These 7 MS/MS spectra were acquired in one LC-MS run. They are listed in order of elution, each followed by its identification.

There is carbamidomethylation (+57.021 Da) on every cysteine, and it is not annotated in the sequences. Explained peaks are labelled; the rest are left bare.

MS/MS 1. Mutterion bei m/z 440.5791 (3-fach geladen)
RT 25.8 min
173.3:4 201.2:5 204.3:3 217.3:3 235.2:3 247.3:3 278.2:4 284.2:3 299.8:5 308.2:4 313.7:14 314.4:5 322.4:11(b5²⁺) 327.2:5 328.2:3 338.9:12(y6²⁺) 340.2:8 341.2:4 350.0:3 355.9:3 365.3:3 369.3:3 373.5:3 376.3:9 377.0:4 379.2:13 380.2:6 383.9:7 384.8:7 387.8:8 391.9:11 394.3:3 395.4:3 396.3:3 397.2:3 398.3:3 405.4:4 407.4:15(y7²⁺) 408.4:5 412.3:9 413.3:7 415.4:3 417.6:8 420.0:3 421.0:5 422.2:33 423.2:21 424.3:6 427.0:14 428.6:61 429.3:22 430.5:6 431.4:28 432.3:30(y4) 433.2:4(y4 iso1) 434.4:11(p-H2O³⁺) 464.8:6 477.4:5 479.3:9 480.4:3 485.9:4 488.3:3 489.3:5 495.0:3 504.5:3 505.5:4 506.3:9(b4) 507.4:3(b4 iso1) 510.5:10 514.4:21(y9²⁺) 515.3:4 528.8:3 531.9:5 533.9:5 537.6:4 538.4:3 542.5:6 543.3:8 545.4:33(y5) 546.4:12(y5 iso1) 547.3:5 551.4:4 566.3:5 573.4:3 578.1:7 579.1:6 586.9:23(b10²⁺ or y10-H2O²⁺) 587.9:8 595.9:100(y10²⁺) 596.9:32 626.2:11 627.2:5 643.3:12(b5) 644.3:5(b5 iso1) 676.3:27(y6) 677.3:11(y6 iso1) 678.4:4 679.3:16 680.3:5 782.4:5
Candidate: KYVDHMITLAK via the M+1 peak
Confidence: 99%

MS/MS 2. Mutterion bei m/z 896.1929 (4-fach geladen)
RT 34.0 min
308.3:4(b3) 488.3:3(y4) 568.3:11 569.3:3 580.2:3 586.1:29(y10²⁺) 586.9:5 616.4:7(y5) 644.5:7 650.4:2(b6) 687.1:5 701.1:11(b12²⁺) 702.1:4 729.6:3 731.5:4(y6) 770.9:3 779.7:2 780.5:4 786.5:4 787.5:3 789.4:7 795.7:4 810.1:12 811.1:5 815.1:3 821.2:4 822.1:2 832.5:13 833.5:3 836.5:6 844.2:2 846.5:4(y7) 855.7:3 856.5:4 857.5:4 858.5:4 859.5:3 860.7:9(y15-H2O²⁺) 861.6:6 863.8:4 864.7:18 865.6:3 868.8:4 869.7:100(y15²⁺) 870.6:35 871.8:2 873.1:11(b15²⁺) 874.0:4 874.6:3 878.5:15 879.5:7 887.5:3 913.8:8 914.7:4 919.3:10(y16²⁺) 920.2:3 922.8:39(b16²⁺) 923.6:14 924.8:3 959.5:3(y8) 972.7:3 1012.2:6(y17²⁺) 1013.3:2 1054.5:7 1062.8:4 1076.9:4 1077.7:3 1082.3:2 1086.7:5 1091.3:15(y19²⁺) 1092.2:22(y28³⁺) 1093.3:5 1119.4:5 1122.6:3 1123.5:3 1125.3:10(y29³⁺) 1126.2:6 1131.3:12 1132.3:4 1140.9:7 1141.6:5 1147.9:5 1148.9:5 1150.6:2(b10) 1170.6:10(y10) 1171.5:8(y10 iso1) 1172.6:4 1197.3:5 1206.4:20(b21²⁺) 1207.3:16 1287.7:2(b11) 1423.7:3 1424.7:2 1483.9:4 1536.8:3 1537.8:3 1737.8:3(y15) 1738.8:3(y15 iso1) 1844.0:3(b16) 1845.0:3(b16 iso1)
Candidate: AHVLTQQDKEHIGTWVPPEEDPNLDDKGQQR via the M+1 peak
Confidence: 95%
Not ruled out: AHVLTQQDKEHIGTWVPPEEDPN(deam)LDDKGQQR (5%)
Deamidation and a 13C precursor both add about 1 Da.

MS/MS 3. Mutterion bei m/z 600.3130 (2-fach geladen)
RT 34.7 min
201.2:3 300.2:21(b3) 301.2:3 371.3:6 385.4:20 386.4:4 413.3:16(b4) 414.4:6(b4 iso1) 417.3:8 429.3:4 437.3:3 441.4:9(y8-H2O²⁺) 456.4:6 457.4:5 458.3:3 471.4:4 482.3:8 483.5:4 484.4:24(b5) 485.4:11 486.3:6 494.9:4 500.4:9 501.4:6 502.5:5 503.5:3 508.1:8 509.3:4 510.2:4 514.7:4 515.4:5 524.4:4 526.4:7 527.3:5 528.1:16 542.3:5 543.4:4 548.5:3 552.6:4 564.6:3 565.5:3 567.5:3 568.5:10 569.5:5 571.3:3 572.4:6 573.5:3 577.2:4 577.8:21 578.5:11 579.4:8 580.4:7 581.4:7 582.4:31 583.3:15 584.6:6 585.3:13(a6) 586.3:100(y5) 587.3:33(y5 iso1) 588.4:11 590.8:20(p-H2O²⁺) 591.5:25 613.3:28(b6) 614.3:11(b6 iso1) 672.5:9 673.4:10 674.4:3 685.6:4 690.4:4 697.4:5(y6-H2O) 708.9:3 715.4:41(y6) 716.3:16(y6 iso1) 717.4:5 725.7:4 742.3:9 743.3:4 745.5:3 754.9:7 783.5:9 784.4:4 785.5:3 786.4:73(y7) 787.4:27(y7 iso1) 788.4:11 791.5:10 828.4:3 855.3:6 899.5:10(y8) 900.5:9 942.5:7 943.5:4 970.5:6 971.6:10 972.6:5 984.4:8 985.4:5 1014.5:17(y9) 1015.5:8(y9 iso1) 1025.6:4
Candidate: LADIAEPPNMK via the M+1 peak
Confidence: 99%

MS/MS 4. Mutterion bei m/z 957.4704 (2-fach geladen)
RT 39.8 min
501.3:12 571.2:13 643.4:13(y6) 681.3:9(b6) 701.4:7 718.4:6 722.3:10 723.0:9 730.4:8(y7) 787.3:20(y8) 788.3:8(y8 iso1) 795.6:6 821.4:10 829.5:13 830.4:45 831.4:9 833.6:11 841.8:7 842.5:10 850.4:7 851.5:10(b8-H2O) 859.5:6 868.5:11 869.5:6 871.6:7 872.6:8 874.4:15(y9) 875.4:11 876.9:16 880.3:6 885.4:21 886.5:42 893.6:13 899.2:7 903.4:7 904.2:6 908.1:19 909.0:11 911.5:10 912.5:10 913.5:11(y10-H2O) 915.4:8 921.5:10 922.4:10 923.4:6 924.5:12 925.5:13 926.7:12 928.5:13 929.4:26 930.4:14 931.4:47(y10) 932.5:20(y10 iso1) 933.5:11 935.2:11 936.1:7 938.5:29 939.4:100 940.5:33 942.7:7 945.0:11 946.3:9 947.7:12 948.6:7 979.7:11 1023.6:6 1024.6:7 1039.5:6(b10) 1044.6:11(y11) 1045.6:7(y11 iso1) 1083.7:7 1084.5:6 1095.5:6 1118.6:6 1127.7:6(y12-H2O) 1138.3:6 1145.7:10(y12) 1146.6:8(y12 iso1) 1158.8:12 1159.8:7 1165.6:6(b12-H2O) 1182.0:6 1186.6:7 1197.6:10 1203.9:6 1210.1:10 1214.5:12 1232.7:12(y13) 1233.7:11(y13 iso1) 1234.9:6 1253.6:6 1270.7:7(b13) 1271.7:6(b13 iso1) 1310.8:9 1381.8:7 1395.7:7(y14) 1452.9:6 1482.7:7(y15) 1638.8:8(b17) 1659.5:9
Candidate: VAM(ox)LSYSTLGSGSGPDVQK via the M+1 peak
Confidence: 99%

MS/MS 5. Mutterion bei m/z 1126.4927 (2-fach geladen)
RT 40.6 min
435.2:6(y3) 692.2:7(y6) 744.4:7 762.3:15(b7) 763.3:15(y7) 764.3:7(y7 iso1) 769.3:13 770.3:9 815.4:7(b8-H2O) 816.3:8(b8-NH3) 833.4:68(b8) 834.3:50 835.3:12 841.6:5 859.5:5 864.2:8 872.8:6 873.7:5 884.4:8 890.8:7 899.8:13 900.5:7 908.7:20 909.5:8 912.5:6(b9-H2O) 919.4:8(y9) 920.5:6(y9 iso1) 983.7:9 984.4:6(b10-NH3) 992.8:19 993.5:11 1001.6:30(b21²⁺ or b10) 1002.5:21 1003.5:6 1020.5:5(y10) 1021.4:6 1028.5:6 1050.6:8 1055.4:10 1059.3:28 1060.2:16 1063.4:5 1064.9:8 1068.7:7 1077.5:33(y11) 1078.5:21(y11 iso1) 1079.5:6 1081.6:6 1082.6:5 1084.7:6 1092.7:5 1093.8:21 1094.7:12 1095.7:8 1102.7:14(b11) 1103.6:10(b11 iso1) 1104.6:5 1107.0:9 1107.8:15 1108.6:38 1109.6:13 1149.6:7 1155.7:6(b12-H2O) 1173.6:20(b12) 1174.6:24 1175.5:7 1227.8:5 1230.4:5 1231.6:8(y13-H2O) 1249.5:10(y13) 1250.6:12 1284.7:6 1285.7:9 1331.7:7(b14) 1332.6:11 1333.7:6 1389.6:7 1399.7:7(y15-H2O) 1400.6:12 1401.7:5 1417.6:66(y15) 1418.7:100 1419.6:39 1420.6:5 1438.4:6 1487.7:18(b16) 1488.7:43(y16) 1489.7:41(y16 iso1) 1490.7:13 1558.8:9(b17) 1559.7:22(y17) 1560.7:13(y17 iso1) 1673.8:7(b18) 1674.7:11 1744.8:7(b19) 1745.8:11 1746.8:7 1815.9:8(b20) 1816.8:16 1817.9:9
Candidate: YAHM(ox)ATAAPATAGTGVADAAWDD via the M+2 peak
Confidence: 99%

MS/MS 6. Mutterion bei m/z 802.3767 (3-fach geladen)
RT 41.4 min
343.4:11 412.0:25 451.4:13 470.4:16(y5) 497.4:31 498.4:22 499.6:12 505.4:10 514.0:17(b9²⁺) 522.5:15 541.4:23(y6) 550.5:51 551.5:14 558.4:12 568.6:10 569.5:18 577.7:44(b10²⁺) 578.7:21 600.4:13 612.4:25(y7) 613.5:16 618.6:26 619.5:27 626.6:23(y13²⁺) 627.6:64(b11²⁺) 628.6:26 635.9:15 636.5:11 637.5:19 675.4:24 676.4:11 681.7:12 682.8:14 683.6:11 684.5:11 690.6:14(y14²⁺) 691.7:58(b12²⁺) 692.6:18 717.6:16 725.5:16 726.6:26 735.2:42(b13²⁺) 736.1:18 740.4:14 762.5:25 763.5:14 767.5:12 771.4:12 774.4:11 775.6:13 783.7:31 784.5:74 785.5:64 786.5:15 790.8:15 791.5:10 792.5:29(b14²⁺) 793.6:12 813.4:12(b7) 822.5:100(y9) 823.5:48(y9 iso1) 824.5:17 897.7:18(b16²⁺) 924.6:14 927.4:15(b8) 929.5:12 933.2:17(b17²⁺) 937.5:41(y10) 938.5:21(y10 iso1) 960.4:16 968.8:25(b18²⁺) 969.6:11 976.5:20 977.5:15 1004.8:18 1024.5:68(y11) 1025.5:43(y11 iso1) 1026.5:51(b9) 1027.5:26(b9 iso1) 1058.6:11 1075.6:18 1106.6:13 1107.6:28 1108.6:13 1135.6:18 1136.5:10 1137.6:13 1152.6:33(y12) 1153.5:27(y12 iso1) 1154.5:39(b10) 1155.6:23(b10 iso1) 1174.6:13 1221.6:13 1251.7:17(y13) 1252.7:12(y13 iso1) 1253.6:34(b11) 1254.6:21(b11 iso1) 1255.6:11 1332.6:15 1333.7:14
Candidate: SQSHMLENVQVQSDPIAAADGAH
Confidence: 99%

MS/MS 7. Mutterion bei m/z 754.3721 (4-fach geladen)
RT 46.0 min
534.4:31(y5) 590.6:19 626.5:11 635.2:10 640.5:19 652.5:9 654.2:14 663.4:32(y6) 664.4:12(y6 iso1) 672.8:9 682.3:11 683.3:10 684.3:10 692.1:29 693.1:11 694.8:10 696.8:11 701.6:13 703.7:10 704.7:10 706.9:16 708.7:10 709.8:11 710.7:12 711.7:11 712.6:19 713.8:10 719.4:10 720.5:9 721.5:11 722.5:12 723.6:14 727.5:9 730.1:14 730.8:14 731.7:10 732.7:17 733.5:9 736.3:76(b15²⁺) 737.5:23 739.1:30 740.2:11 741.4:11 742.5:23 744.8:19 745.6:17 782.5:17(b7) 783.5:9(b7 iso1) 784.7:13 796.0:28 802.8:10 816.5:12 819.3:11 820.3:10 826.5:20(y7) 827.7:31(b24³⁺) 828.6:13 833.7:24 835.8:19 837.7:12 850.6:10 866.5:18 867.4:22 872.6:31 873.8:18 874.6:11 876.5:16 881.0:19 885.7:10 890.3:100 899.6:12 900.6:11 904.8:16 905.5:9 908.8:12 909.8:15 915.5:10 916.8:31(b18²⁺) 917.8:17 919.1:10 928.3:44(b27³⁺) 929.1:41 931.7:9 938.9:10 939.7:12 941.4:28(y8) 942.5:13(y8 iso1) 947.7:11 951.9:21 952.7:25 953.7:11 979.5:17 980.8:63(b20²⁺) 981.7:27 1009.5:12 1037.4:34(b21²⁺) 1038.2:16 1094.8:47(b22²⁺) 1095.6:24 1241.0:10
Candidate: YPATHLVPSAAAPGHVYVAGLDYECAAGR via the M+1 peak
Confidence: 99%

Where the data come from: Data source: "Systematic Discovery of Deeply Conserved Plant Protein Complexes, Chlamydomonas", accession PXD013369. The sample analysed here came from Chlamydomonas reinhardtii. Experimental condition: run type: fraction series; material: whole cells; fraction: 50. Peptides were generated by digestion with trypsin. Fragmentation type: CID. Expect fragment mass errors of up to 0.5 m/z.